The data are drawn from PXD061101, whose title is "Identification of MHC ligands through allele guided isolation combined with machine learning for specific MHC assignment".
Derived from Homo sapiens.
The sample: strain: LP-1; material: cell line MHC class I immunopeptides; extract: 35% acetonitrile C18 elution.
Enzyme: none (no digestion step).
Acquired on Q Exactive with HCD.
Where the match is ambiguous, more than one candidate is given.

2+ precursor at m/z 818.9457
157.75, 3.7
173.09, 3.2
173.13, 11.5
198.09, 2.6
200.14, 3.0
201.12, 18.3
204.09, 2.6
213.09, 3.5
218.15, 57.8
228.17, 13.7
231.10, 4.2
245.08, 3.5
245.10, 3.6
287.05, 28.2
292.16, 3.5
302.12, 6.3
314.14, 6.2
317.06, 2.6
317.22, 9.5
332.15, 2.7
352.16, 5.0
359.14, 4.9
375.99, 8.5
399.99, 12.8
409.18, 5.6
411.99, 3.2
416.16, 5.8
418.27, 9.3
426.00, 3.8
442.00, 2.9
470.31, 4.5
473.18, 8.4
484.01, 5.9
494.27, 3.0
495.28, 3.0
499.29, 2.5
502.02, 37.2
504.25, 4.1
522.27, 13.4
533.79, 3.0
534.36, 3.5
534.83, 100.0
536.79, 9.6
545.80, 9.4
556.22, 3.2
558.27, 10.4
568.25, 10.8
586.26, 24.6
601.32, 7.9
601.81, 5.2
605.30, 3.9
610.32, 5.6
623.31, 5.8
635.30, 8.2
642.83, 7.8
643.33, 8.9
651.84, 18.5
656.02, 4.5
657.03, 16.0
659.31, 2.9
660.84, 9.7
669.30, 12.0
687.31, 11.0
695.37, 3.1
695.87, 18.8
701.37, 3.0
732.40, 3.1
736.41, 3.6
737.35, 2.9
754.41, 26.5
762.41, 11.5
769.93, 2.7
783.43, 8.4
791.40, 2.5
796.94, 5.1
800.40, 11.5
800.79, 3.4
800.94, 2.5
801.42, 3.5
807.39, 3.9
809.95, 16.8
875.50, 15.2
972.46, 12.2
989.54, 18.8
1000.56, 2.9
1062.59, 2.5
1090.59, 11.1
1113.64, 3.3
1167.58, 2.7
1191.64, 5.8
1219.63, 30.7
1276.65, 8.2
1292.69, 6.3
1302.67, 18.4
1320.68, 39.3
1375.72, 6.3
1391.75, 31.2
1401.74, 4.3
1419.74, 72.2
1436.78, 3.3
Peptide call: TVIRYELNTETVKA, 99%
Chemical formula: C72H121N19O24
Monoisotopic mass: 1635.8832 Da
Explained intensity: 48%
Backbone bonds with an ion: 9 of 13
Protein: Myocilin (MYOC, Q99972)
Protein positions: 343-356
Labelled peaks: 173.13 = a2+; 200.14 = y2-H2O+; 201.12 = b2+; 213.09 = internal-TE-H2O; 218.15 = y2+; 228.17 = internal-VK; 231.10 = internal-TE; 314.14 = internal-TET-H2O; 317.22 = y3+; 332.15 = internal-TET; 418.27 = y4+; 470.31 = b4+; 495.28 = b8++; 536.79 = b9-H2O++; 545.80 = b9++; 601.32 = b10-H2O++; 601.81 = b10-NH3++; 610.32 = b10++; 651.84 = b11-H2O++; 660.84 = b11++; 701.37 = b12-H2O++; 762.41 = b6+; 809.95 = prec-H2O++; 875.50 = b7+; 989.54 = b8+; 1062.59 = a9+; 1090.59 = b9+; 1167.58 = y10+; 1191.64 = a10+; 1219.63 = b10+; 1292.69 = a11+; 1302.67 = b11-H2O+; 1320.68 = b11+; 1391.75 = a12+; 1401.74 = b12-H2O+; 1419.74 = b12+; 1436.78 = y12+